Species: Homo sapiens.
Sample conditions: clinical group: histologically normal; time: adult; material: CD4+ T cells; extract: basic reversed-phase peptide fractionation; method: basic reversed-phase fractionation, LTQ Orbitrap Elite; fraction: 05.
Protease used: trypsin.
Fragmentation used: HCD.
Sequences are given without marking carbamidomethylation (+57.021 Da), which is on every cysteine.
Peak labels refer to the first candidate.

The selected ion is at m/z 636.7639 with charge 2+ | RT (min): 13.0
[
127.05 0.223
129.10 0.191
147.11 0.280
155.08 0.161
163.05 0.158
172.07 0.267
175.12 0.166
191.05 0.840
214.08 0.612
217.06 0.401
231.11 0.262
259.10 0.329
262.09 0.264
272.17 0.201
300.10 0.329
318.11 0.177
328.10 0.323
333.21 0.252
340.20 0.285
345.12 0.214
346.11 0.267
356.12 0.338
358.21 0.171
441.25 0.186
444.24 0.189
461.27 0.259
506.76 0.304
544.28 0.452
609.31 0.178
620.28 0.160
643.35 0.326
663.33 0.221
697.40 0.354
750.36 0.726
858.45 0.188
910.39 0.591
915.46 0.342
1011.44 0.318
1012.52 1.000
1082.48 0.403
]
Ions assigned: 129.10 -> y1-H2O, 147.11 -> y1, 163.05 -> a1, 191.05 -> b1, 262.09 -> b2, 333.21 -> y3, 345.12 -> b3-H2O, 444.24 -> y4-NH3, 461.27 -> y4, 663.33 -> y6, 750.36 -> y7, 910.39 -> y8, 1011.44 -> y9, 1082.48 -> y10
Shortlist:
#1 (+43.01)-M(+15.99)ATCSSDQSVK (very high)
Modifications: carbamylation on the N-terminus and oxidation on M1; Formula: C47H81N15O22S2; Mass error: +0.8 ppm; Backbone bonds with an ion: 8 of 10; From protein: Nucleoporin SEH1 (SEH1L, Q96EE3); Observed mass: 1271.513 Da; Residues whose order the peaks leave open: S6-D7, S9-V10